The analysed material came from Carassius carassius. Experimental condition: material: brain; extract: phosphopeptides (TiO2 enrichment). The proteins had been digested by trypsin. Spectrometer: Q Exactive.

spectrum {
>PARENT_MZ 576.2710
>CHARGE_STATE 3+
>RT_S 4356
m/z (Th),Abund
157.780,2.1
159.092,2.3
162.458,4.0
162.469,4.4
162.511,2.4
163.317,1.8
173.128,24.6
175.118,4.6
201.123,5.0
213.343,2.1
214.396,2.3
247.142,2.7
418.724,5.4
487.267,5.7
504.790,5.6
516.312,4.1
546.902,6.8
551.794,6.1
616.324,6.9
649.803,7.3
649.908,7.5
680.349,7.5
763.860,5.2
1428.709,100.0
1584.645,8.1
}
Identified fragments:
173.128 → a2
175.118 → y1
201.123 → b2
487.267 → y8²⁺
516.312 → y4
551.794 → y9²⁺
616.324 → y10²⁺
680.349 → y11²⁺
763.860 → y12²⁺
1428.709 → y12-H3PO4
Peptide candidates: {"SLS[Phospho]QEERTEAEVLR": 0.90, "S[Phospho]LSQEERTEAEVLR": 0.05}
Modified residues: phosphorylation on S3
Monoisotopic mass: 1725.7935 Da
Mass error: -1.3 ppm
Share of listed intensity explained: 72%
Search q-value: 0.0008
Precursor neutral mass: 1725.791 Da
Order not shown by the fragments: S1-L2, R7-A10, E11-L13